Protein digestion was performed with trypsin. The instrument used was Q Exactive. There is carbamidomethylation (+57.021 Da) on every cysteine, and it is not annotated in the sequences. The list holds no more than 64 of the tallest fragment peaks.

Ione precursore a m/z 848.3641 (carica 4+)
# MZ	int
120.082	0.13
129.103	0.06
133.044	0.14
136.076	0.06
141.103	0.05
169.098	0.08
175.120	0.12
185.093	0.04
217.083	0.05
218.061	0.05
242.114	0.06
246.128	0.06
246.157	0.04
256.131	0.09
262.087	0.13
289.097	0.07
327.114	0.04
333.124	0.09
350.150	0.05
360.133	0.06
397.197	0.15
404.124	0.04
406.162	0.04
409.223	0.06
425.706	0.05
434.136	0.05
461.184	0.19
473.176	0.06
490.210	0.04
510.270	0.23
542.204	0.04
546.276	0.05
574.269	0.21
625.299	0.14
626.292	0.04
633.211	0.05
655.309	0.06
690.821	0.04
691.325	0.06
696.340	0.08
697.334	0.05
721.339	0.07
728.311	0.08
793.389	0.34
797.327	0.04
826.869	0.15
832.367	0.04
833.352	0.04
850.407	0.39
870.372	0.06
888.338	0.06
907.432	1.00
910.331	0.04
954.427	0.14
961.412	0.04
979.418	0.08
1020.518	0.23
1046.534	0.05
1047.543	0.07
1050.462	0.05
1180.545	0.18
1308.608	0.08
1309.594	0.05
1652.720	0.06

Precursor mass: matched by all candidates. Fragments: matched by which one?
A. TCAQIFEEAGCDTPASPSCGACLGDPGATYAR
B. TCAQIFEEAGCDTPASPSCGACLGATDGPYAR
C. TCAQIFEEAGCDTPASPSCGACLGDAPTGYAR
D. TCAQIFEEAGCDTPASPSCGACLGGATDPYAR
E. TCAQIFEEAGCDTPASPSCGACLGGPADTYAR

Candidate E, TCAQIFEEAGCDTPASPSCGACLGGPADTYAR.

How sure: 99%
Fragment ions:
175.120,y1
246.157,y2
409.223,y3
510.270,y4
625.299,y5
696.340,y6
793.389,y7
397.197,y7++
850.407,y8
425.706,y8++
907.432,y9
1020.518,y10
1180.545,y11
626.292,y12++
1308.608,y13
1652.720,y16
826.869,y16++
870.372,y17++
954.427,y19++
262.087,b2
333.124,b3
461.184,b4
574.269,b5
721.339,b6
979.418,b8
1050.462,b9
832.367,b7-H2O
833.352,b7-NH3
961.412,b8-H2O
546.276,a5
141.103,int(PA-CO)
169.098,int(PA)
185.093,int(SP)
217.083,int(DT)
218.061,int(GC)
256.131,int(PAS)
289.097,int(AGC)
360.133,int(CAQ)
404.124,int(AGCD)
406.162,int(FEE)
434.136,int(GCDT)
633.211,int(PSCGAC)
120.082,imm(F)
133.044,imm(C(cam))
136.076,imm(Y)